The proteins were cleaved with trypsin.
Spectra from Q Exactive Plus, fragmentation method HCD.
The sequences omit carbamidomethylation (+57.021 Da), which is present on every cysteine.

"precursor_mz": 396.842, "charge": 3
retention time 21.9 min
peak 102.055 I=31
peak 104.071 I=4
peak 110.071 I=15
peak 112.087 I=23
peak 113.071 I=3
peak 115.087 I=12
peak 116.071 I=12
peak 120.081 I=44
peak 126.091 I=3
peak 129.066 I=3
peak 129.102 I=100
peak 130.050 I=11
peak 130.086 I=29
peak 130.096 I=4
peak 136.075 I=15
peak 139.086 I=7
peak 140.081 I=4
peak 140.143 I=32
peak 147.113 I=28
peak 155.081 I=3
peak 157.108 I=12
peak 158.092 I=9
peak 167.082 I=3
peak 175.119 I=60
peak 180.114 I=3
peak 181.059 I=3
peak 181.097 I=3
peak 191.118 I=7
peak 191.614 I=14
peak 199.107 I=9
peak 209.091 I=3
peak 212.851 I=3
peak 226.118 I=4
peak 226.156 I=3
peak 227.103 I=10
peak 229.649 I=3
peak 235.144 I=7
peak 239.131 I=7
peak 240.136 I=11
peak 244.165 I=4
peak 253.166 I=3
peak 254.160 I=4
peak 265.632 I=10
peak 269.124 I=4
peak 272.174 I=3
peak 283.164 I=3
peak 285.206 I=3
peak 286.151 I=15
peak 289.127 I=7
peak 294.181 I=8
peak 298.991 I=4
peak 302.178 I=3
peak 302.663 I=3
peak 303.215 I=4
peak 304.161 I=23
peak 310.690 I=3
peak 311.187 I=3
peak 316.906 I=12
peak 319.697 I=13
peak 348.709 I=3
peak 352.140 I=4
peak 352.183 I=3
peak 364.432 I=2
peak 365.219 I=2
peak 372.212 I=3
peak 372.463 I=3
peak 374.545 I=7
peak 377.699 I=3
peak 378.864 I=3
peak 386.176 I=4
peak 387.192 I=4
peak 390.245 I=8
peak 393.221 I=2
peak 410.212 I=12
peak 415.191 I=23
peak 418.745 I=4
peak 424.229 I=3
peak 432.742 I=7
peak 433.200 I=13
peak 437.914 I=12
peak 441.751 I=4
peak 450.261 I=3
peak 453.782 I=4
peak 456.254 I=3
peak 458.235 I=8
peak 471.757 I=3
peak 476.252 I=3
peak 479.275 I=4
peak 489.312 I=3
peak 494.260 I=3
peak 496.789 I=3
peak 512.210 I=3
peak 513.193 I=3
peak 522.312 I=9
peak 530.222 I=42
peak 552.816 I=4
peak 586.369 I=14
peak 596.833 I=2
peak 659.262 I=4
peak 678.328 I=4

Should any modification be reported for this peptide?
None to report.

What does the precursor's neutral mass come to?
Taking the proton mass 1.00728 off the m/z and then multiplying by 3 gives 1187.504 Da.

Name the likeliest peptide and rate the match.
REEDEPEER (confident, 99%)

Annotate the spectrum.
102.055  imm(E)
112.087  imm(R-NH3)
157.108  y1-H2O
158.092  y1-NH3
175.119  y1
265.632  y4(2+)
269.124  b2-NH3
286.151  b2
304.161  y2
415.191  b3
433.200  y3
512.210  b4-H2O
513.193  b4-NH3
530.222  b4
659.262  b5